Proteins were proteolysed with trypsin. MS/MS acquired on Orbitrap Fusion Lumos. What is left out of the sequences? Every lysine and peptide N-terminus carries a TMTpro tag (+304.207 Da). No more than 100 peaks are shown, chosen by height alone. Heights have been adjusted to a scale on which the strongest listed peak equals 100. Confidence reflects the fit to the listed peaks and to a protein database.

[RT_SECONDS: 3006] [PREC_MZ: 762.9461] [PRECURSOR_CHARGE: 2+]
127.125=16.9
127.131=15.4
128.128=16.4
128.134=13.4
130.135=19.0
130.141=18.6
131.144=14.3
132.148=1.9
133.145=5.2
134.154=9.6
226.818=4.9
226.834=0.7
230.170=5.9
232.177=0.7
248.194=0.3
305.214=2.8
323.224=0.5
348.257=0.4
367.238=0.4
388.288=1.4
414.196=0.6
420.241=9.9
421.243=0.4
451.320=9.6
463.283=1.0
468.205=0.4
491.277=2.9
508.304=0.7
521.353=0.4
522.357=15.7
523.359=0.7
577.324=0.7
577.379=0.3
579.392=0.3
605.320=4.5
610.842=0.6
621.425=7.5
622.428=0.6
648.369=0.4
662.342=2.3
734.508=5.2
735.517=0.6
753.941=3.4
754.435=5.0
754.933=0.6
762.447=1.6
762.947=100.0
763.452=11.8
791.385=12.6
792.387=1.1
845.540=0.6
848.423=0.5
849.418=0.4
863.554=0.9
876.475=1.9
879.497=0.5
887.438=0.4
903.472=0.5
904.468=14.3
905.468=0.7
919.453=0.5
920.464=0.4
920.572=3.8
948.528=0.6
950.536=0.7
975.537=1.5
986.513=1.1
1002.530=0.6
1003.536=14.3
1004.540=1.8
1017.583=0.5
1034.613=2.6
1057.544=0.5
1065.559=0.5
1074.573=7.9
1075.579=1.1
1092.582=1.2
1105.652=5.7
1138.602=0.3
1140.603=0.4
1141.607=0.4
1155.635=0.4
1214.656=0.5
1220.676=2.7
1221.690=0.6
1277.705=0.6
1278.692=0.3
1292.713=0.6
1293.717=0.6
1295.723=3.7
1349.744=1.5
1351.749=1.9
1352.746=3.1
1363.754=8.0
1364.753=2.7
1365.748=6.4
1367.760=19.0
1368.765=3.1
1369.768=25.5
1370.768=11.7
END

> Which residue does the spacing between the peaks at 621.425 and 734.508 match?
Delta = 113.083; match: leucine or isoleucine (L/I) (residue mass 113.084).

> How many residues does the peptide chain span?
A total of 9 residues.

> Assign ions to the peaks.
{"451.320": "y(1) +K", "522.357": "y(2) +A", "621.425": "y(3) +V", "734.508": "y(4) +L", "863.554": "y(5) +E", "920.572": "y(6) +G", "1034.613": "y(7) +N", "1105.652": "y(8) +A", "420.241": "b(1) +D", "491.277": "b(2) +A", "605.320": "b(3) +N", "662.342": "b(4) +G", "791.385": "b(5) +E", "904.468": "b(6) +L", "1003.536": "b(7) +V", "1074.573": "b(8) +A", "845.540": "y(5)-H2O", "1017.583": "y(7)-NH3", "887.438": "b(6)-NH3", "986.513": "b(7)-NH3", "1057.544": "b(8)-NH3", "463.283": "a(2)", "577.324": "a(3)", "876.475": "a(6)", "975.537": "a(7)", "753.941": "precursor-H2O++", "754.435": "precursor-NH3++", "762.947": "precursor++", "414.196": "internal NGEL", "305.214": "whole tag", "127.125": "tag reporter", "127.131": "tag reporter", "128.128": "tag reporter", "128.134": "tag reporter", "130.135": "tag reporter", "130.141": "tag reporter", "131.144": "tag reporter", "132.148": "tag reporter", "133.145": "tag reporter", "134.154": "tag reporter", "421.243": "b(1) M+1", "523.359": "y(2) M+1", "622.428": "y(3) M+1", "735.517": "y(4) M+1", "754.933": "precursor-NH3++ M+1", "763.452": "precursor++ M+1", "792.387": "b(5) M+1", "905.468": "b(6) M+1", "1004.540": "b(7) M+1", "1075.579": "b(8) M+1"}

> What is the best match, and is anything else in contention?
* DANGELVAK: 99%

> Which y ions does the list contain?
y1, y2, y3, y4, y5, y6, y7 and y8.

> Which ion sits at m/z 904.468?
Assignment for m/z 904.468: b(6), i.e. the first 6 residues (DANGEL), charge 1+.

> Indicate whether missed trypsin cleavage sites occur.
No missed cleavages.